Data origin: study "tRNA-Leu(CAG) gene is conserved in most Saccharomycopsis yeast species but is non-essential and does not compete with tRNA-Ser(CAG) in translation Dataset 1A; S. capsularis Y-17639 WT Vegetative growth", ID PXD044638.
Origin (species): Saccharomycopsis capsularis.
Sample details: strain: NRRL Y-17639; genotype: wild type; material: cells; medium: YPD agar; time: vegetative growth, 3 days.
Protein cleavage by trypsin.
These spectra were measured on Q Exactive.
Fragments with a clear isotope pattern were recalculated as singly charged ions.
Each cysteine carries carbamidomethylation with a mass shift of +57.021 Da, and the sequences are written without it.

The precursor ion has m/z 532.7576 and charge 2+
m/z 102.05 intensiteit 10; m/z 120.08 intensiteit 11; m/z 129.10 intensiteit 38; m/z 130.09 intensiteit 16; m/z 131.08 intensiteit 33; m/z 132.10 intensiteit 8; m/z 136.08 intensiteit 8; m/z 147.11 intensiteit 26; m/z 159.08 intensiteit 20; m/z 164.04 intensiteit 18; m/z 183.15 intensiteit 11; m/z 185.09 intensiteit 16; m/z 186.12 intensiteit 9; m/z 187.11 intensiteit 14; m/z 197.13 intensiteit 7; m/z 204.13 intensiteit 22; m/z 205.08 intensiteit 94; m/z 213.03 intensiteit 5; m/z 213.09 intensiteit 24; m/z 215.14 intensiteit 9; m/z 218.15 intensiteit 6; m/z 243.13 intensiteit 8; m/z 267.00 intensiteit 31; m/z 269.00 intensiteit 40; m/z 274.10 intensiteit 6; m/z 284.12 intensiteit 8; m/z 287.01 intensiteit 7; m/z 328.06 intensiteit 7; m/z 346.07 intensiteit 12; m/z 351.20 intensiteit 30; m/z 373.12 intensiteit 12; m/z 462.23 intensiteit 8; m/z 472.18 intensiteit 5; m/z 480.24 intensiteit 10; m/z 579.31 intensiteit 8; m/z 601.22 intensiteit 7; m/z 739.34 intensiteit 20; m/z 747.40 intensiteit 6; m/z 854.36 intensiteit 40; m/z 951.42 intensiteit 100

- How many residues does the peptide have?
  9 residues long.

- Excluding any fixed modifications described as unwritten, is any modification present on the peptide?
  Nope.

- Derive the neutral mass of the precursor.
  That works out to 1063.501 Da: (m/z − 1.00728) × 2.

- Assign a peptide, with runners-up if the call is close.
  1. LPDCVEFGK (0.99)

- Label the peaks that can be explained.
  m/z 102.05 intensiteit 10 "immonium E"; m/z 120.08 intensiteit 11 "immonium F"; m/z 129.10 intensiteit 38 "y1-H2O"; m/z 130.09 intensiteit 16 "y1-NH3"; m/z 131.08 intensiteit 33 "?"; m/z 132.10 intensiteit 8 "?"; m/z 136.08 intensiteit 8 "?"; m/z 147.11 intensiteit 26 "y1"; m/z 159.08 intensiteit 20 "?"; m/z 164.04 intensiteit 18 "?"; m/z 183.15 intensiteit 11 "a2"; m/z 185.09 intensiteit 16 "int PD-CO"; m/z 186.12 intensiteit 9 "y2-H2O"; m/z 187.11 intensiteit 14 "y2-NH3"; m/z 197.13 intensiteit 7 "?"; m/z 204.13 intensiteit 22 "y2"; m/z 205.08 intensiteit 94 "?"; m/z 213.03 intensiteit 5 "?"; m/z 213.09 intensiteit 24 "int PD"; m/z 215.14 intensiteit 9 "?"; m/z 218.15 intensiteit 6 "?"; m/z 243.13 intensiteit 8 "?"; m/z 267.00 intensiteit 31 "?"; m/z 269.00 intensiteit 40 "?"; m/z 274.10 intensiteit 6 "?"; m/z 284.12 intensiteit 8 "?"; m/z 287.01 intensiteit 7 "?"; m/z 328.06 intensiteit 7 "?"; m/z 346.07 intensiteit 12 "?"; m/z 351.20 intensiteit 30 "y3"; m/z 373.12 intensiteit 12 "int PDC"; m/z 462.23 intensiteit 8 "y4-H2O"; m/z 472.18 intensiteit 5 "int PDCV"; m/z 480.24 intensiteit 10 "y4"; m/z 579.31 intensiteit 8 "y5"; m/z 601.22 intensiteit 7 "int PDCVE"; m/z 739.34 intensiteit 20 "y6"; m/z 747.40 intensiteit 6 "?"; m/z 854.36 intensiteit 40 "y7"; m/z 951.42 intensiteit 100 "y8"

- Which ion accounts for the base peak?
  Peak at m/z 951.42, assigned y8: the last 8 residues (PDCVEFGK), charge 1+.

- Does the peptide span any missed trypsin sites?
  None.

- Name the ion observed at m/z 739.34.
  m/z 739.34 is labelled y6, which refers to the last 6 residues (CVEFGK), charge 1+.